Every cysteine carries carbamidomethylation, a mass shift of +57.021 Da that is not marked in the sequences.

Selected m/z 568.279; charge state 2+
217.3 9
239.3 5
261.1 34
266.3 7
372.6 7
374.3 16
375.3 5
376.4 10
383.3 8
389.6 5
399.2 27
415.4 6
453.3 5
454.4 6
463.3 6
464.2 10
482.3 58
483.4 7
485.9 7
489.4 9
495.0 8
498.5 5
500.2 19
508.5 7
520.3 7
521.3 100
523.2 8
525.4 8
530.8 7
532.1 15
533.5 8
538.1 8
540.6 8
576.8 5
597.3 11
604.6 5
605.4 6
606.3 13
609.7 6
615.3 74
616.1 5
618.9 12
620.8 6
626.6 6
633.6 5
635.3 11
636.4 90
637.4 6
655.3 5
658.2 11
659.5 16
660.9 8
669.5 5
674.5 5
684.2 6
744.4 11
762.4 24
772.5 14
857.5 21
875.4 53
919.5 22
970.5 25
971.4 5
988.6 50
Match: DTPSVDFILQ[+0.9840], probability 0.99
PTMs: deamidation on Q10; Elemental formula: C51H78N10O19; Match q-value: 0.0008; Protein: Elongation factor 3 (tef3, O94489); Taxon: Schizosaccharomyces pombe; Measured neutral mass: 1134.543 Da
Annotation: 217.3 = b2+, 261.1 = y2+, 374.3 = y3+, 375.3 = y3+ isotope, 383.3 = b4-H2O+, 482.3 = b5-H2O+, 483.4 = b5-H2O+ isotope, 500.2 = b5+, 521.3 = y4+, 597.3 = b6-H2O+, 615.3 = b6+, 616.1 = b6+ isotope, 636.4 = y5+, 637.4 = y5+ isotope, 744.4 = b7-H2O+, 762.4 = b7+, 857.5 = b8-H2O+, 875.4 = b8+, 919.5 = y8+, 970.5 = b9-H2O+, 971.4 = b9-H2O+ isotope, 988.6 = b9+

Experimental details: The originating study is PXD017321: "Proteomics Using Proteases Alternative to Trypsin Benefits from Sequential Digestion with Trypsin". This sample is of Schizosaccharomyces pombe OY26 origin. Recorded for this sample: strain: oy26; material: whole cell lysate; extract: in-gel digest with AspN. Cleavage enzyme: Asp-N. How were the spectra acquired? On LTQ Orbitrap Elite, using CID. Expect fragment mass errors of up to 0.5 m/z.